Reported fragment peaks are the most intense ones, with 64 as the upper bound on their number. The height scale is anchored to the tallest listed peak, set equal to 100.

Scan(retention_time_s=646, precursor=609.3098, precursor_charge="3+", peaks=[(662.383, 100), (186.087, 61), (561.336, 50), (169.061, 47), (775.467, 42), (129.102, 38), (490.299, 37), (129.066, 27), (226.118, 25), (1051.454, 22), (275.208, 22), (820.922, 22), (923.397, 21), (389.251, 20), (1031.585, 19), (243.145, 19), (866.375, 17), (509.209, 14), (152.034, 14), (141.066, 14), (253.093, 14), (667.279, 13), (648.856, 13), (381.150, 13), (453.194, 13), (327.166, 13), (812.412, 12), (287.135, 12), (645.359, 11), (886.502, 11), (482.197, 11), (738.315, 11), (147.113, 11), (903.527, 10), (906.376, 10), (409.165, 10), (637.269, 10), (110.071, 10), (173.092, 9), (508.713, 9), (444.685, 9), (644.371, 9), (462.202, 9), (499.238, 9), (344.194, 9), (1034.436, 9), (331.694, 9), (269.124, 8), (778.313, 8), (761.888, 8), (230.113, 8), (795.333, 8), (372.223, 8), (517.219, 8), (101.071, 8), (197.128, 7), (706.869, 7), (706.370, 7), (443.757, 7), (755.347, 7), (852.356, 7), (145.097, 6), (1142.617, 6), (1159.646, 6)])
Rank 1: GQTQDHQGAQITATNKK
Match confidence: very high
Could also be: nothing close
Calculated monoisotopic mass: 1824.9078 Da
Share of listed intensity explained: 85%
Measured neutral mass: 1824.908 Da
Residues the ladder does not order: G1-Q2
Matched peaks: 101.071 [immonium Q], 110.071 [immonium H], 129.066 [int. GA], 129.102 [y1-H2O], 145.097 [int. TA-CO], 147.113 [y1], 169.061 [b2-NH3], 173.092 [int. TA], 186.087 [b2], 230.113 [int. QT], 243.145 [int. NK], 253.093 [int. DH], 269.124 [b3-H2O], 275.208 [y2], 287.135 [b3], 331.694 [y6^2+], 344.194 [int. TNK], 372.223 [y3-NH3], 381.150 [int. QDH], 389.251 [y3], 443.757 [y8-NH3^2+], 453.194 [b9-H2O^2+], 462.202 [b9^2+], 482.197 [int. TQDH], 490.299 [y4], 509.209 [int. QDHQ], 561.336 [y5], 644.371 [y6-H2O], 645.359 [y6-NH3], 648.856 [y12^2+], 662.383 [y6], 667.279 [b6], 706.370 [y13^2+], 706.869 [y13^2+ isotope], 761.888 [y14-NH3^2+], 775.467 [y7], 778.313 [b7-NH3], 795.333 [b7], 812.412 [y15-NH3^2+], 820.922 [y15^2+], 852.356 [b8], 886.502 [y8-NH3], 903.527 [y8], 906.376 [b9-NH3], 923.397 [b9], 1031.585 [y10], 1034.436 [b10-NH3], 1051.454 [b10], 1142.617 [y11-NH3], 1159.646 [y11]

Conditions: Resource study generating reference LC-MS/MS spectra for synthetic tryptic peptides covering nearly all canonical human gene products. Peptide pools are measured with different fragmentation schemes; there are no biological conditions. Sample details: run type: standard. Dissociation method: HCD. The peptides are synthetic standards.